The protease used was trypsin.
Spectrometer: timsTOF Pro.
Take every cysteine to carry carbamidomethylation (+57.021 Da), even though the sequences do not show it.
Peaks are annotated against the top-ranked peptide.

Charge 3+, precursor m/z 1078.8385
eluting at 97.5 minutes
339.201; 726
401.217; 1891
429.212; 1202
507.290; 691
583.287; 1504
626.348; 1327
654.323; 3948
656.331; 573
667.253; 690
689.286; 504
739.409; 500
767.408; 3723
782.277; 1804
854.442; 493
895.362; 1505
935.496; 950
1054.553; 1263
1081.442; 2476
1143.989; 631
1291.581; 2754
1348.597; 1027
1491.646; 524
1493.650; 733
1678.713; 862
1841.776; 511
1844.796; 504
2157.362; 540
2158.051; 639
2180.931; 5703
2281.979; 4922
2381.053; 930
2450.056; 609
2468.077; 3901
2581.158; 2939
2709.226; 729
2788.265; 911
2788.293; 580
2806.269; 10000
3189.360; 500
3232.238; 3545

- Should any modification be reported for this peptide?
  Yes, report cyclisation to pyroglutamate on the N-terminus.

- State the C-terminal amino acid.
  K = lysine.

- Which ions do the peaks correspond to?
  y5 = 667.253, y6 = 782.277, y7 = 895.362, y8 = 1081.442, y10 = 1291.581, y11 = 1348.597, y15 = 1678.713, y16 = 1841.776, y20 = 2180.931, y21 = 2281.979, y22 = 2381.053, y23 = 2468.077, y24 = 2581.158, y26 = 2709.226, y27 = 2806.269, b4 = 429.212, b6 = 583.287, b7 = 654.323, b8 = 767.408, b9 = 854.442, b11 = 1054.553, y23-H2O = 2450.056, y27-H2O = 2788.265, b10-H2O = 935.496, a4 = 401.217, a8 = 739.409, internal-PGAI = 339.201

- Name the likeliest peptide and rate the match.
  1. (pyro)-QLGFPGAISVTPGGQYGEGSGPIWLDDMNCK (prob. 0.99)

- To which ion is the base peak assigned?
  Ion y27 is the peak at m/z 2806.269: the last 27 residues (PGAISVTPGGQYGEGSGPIWLDDMNCK), charge 1+.

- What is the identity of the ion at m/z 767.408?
  m/z 767.408 = b8; the first 8 residues (QLGFPGAI), charge 1+.